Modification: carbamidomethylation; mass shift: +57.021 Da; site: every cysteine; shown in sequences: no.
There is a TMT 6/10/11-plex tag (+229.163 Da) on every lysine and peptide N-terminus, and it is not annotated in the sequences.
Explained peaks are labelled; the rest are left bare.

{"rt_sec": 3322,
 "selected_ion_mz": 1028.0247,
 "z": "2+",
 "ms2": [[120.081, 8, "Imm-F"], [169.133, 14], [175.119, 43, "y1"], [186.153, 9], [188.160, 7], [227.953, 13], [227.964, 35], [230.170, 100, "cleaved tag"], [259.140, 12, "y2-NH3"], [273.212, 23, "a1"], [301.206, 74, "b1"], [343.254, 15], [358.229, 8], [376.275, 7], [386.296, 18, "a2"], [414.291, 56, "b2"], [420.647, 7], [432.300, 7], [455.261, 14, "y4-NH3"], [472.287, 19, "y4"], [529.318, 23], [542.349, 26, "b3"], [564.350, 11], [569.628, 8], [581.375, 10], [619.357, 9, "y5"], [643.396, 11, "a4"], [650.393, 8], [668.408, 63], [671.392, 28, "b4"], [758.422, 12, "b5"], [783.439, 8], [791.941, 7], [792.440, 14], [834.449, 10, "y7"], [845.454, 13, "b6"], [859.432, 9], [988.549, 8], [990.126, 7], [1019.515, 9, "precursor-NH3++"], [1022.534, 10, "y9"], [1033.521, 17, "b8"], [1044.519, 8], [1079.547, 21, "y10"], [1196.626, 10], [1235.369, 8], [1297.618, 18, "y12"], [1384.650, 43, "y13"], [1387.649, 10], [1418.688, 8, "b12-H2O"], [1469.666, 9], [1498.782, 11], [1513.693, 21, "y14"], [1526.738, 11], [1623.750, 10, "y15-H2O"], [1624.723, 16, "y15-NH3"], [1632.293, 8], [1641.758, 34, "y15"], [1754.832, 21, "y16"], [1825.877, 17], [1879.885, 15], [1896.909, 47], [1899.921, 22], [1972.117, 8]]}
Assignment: AIQESSMGSTQSFPVTR, probability 99%
Modifications: only the fixed ones
Theoretical neutral mass: 2054.0305 Da
Cleavages seen: 12 of 16
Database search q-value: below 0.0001
Protein match: Fragile X messenger ribonucleoprotein 1 homolog (Fmr1, Q9NFU0)
Neutral mass: 2054.035 Da

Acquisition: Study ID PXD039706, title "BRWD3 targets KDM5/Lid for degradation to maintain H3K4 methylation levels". The biological source of the sample is Drosophila melanogaster. Sample conditions: material: embryos; time: 18-24 h after egg laying; extract: anti-HA immunoprecipitation; mixed conditions: BRWD3-HA IP and Oregon-R control IP, 3 replicates each. Enzyme: trypsin. The peptide ions were fragmented by HCD; the mass spectrometer was Orbitrap Fusion.